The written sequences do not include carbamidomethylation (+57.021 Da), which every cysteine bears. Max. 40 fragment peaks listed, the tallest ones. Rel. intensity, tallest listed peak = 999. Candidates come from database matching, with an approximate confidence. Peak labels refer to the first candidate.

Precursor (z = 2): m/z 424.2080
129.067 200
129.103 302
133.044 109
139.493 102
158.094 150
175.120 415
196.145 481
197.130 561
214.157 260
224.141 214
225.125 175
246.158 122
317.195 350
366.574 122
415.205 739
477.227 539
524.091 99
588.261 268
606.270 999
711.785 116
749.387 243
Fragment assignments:
175.12,y1
246.16,y2
317.20,y3
477.23,y4
606.27,y5
158.09,y1-NH3
588.26,y5-H2O
224.14,b2-H2O
225.13,b2-NH3
214.16,a2
415.21,precursor-H2O²⁺
133.04,immonium C(cam)
Putative peptide: QLECAAR
Conf.: very strong
Runners-up: -
Formula: C33H58N12O12S
Calculated mass: 846.4018 Da
Mass error: -0.4 ppm
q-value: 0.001
From protein: Protein MON2 homolog (LOC113498275, A0A7E5W0C2)
Organism: Trichoplusia ni
Precursor neutral mass: 846.401 Da
Order not fixed by the main ion series: Q1-L2

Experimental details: Biological source: Trichoplusia ni. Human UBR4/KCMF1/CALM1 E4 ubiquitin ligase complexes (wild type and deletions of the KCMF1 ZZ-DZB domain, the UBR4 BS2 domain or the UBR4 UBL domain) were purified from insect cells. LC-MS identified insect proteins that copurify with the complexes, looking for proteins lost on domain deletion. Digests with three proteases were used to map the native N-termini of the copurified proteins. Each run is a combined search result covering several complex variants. Sample details: strain: High Five cells; material: purified recombinant human UBR4/KCMF1/CALM1 complex with copurified insect proteins; extract: HisTrap affinity and size-exclusion purification. The protease here was trypsin. Peptides were fragmented with HCD and the spectra were recorded on Orbitrap Exploris 480.